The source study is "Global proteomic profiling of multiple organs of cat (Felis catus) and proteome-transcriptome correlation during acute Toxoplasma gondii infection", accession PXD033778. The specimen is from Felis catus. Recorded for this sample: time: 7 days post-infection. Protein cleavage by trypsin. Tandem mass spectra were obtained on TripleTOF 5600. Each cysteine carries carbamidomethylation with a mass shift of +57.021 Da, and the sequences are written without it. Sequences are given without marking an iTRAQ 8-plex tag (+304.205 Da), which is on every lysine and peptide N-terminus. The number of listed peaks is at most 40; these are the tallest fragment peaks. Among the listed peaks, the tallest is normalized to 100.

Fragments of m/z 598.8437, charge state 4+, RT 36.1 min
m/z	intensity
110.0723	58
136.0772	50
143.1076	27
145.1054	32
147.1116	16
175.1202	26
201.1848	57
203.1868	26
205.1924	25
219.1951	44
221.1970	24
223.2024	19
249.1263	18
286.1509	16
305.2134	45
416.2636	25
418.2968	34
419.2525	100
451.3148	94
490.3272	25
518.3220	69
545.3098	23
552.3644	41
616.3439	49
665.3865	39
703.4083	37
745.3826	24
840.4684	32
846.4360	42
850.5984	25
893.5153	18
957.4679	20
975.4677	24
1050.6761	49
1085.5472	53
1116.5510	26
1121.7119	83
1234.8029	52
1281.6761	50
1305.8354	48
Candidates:
1. NGGLGHMNITLLSDLTK: 0.90
Modifications: only the fixed ones; Error: +2.2 ppm; Source protein: Thioredoxin-dependent peroxide reductase, mitochondrial (PRDX3, A0ABI7WRS3); Location: 151-167; Protein's organism: Felis catus; Precursor neutral mass: 2391.346 Da; Residues whose order the peaks leave open: G2-G5, M7-N8, I9-L15
Ion assignments: 451.3148: y1 +K, 552.3644: y2 +T, 419.2525: b1 +N, 703.4083: b5, 840.4684: b6 +H, 1085.5472: b8 +MN, 1281.6761: b10-H2O, 110.0723: immonium H, 305.2134: whole tag
Further peaks fit a co-eluting peptide: LKAEALAIETEAELQR (4+, m/z 599.10): 175.1202: y1, 416.2636: y3, 616.3439: y5, 745.3826: y6, 846.4360: y7, 850.5984: b2, 975.4677: y8, 1050.6761: b4, 1121.7119: b5, 1234.8029: b6, 1305.8354: b7